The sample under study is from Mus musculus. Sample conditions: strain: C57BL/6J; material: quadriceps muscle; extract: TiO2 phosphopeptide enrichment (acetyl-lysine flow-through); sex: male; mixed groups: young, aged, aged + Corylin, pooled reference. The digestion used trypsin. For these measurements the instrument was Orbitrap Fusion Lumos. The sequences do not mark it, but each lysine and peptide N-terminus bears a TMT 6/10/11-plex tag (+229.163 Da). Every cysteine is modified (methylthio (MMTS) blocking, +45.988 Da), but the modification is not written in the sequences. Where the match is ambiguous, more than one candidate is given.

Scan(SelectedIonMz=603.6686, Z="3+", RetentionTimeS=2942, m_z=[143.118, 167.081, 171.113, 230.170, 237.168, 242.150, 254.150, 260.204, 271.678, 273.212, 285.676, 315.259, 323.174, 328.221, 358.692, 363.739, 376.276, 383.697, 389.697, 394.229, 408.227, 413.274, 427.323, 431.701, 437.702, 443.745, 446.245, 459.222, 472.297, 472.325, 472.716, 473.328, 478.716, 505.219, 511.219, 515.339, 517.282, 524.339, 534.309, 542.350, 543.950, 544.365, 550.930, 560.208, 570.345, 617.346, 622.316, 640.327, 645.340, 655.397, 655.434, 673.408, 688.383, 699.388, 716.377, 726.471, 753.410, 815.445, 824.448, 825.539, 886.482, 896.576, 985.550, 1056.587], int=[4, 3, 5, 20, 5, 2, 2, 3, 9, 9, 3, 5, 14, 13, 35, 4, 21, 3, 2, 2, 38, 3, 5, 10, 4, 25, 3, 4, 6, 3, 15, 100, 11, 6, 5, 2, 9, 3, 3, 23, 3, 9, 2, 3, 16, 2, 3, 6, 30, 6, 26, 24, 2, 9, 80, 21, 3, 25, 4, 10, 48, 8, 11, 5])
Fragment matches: int(AV-CO) = 143.12, int(AV) = 171.11, intact tag = 230.17, y2++ = 237.17, int(AVA) = 242.15, y3-H3PO4++ = 271.68, y4-H3PO4++ = 328.22, y5-H3PO4++ = 363.74, y1 = 376.28, y6-H3PO4++ = 413.27, b2 = 446.25, y2 = 473.33, b3 = 517.28, y3-H3PO4 = 542.35, a4 = 617.35, y3-H2O = 622.32, y3 = 640.33, b4 = 645.34, y4-H3PO4 = 655.43, a5 = 688.38, b5 = 716.38, y5-H3PO4 = 726.47, y4 = 753.41, b6 = 815.45, y5 = 824.45, y6-H3PO4 = 825.54, b7 = 886.48, y7-H3PO4 = 896.58, b8 = 985.55, b9 = 1056.59
First choice: ESAQAVAVALS[+79.9663]PK
Confidence: confident, 99%
Other possibilities: n/a
Modifications: phosphorylation on S11
Intensity explained: 63%
Backbone bonds with an ion: 11 of 12
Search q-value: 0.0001
Protein match: Protein SON (Son, Q9QX47)
Position in protein: 1713-1725
Residues whose order the peaks leave open: E1-S2